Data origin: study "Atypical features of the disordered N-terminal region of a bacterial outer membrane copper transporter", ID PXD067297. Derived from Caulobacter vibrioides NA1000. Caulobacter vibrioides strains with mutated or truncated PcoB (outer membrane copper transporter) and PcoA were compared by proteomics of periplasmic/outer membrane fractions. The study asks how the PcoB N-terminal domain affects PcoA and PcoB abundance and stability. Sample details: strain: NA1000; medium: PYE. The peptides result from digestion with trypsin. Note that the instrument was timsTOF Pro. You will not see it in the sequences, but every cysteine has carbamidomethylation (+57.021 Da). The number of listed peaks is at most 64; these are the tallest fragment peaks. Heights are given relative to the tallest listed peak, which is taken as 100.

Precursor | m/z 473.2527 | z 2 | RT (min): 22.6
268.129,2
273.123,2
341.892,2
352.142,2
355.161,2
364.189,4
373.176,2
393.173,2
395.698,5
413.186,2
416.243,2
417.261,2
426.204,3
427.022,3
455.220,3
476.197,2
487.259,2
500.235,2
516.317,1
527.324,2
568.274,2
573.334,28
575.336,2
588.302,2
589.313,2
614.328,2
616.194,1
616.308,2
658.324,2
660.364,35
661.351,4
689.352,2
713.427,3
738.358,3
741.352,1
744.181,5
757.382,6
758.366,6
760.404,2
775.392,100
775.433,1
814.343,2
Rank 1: AVDSGLLDR, 99%
Mods: none
Elemental formula: C39H68N12O15
Backbone bonds with an ion: 4 of 8
Protein match: TonB-dependent receptor (CCNA_01203, A0A0H3C6R8)
Protein positions: 241-249
Taxon: Caulobacter vibrioides
Neutral mass: 944.491 Da
Assignments: 268.129 -> b3-18, 273.123 -> y2-17, 355.161 -> b4-18, 373.176 -> b4, 516.317 -> y4, 573.334 -> y5, 660.364 -> y6, 757.382 -> y7-18, 758.366 -> y7-17, 775.392 -> y7